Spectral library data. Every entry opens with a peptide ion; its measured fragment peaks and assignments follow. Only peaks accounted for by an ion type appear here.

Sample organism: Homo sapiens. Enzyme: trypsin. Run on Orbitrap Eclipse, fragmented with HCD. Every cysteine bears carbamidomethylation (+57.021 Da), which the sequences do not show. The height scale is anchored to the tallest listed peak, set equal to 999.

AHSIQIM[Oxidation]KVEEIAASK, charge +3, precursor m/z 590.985
129.102 999 y(1)-H2O
130.086 257 y(1)-NH3
147.113 413 y(1)
173.129 106 int SI-CO
181.109 178 a(2)
183.113 260 int SI-H2O
201.123 441 int SI
209.103 786 b(2)
211.108 94 int VE-H2O
216.136 69 y(2)-H2O
229.120 137 int VE
230.115 56 int AAS
234.145 287 y(2)
276.137 96 int M[Oxidation]K
278.122 59 b(3)-H2O
296.136 90 b(3)
305.183 121 y(3)
329.183 102 int SIQ
376.219 114 y(4)
489.298 74 y(5)
512.791 72 b(9)++
537.277 141 b(5)
561.307 79 y(10)++
569.650 100 parent-CH4SO+++
584.980 66 parent-H2O+++
617.835 62 y(11)++
618.347 128 y(6)
650.365 119 b(6)
673.354 96 y(12)-NH3++
681.866 70 y(12)++
747.391 214 y(7)
749.925 215 y(14)-CH4SO++
781.925 153 y(14)++
797.403 85 b(7)
846.450 217 y(8)
974.553 112 y(9)
1057.586 56 y(10)-CH4SO
How sure: firm

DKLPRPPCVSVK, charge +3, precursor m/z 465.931
129.102 909 y(1)-H2O
130.086 214 y(1)-NH3
147.113 347 y(1)
226.118 290 b(2)-H2O
227.100 49 b(2)-NH3
244.130 208 b(2)
246.181 84 y(2)
254.161 141 int PR
329.217 49 a(3)
333.211 46 y(3)
339.203 132 b(3)-H2O
357.215 131 b(3)
460.254 43 parent-NH3+++
520.289 999 y(9)++
576.831 474 y(10)++
786.417 132 y(7)
How sure: firm

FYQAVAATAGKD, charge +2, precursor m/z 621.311
120.081 904 imm. F
136.075 999 imm. Y
186.124 258 int GK
200.102 107 int QA
262.140 116 y(2)
283.144 945 a(2)
292.131 195 int YQ
311.140 205 b(2)
319.161 164 y(3)
390.200 175 y(4)
439.198 234 b(3)
457.240 220 y(10)-H2O++
491.245 137 y(5)
510.232 100 b(4)
562.284 201 y(6)
633.320 428 y(7)
732.392 275 y(8)
803.427 531 y(9)
914.455 192 y(10)-NH3
931.484 310 y(10)
How sure: firm

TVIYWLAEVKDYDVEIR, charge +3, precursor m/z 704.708
136.076 297 imm. Y
159.091 320 imm. W
173.128 999 a(2)
175.119 213 y(1)
201.124 466 b(2)
288.204 131 y(2)
314.210 113 b(3)
463.235 152 int IYW
668.839 67 y(11)++
725.381 186 y(12)++
794.404 120 y(6)
899.954 92 y(14)++
900.450 155 y(14)++ isotope
909.427 220 y(7)
956.497 125 y(15)++
957.003 165 y(15)++ isotope
1037.526 233 y(8)
1136.577 113 y(9)
1265.630 140 y(10)
1336.678 211 y(11)
How sure: firm